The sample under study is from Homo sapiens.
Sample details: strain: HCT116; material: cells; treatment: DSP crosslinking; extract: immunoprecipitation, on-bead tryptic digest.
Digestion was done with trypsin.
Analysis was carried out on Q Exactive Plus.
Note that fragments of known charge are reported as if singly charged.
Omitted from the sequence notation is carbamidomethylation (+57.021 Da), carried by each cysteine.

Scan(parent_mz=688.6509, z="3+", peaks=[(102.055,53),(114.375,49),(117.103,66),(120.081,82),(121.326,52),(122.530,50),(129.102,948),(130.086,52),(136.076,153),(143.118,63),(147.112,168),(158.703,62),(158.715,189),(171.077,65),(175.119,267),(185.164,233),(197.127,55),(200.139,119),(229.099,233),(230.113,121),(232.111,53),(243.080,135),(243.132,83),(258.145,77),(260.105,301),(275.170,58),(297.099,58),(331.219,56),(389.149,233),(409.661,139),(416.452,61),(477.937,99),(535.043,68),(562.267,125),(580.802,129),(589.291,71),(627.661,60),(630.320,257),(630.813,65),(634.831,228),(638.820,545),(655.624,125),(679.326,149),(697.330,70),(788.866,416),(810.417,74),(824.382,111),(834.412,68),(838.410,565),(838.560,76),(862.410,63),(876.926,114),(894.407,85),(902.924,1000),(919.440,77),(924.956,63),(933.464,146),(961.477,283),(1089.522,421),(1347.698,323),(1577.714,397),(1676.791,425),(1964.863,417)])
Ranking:
1. VCEVCSAYLGLHDNDRR, 90%
PTMs: only the fixed ones | Error: -0.2 ppm | Share of listed intensity explained: 33% | Bond coverage: 6 of 16 | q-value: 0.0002 | Neutral mass: 2062.931 Da
Ion assignments: 902.92 y15++, 838.41 y14++, 1964.86 y16, 788.87 y13++, 260.11 b2, 175.12 y1, 389.15 b3, 136.08 imm. Y, 655.62 y16+++, 894.41 y15-NH3++, 331.22 y2, 102.06 imm. E, 232.11 a2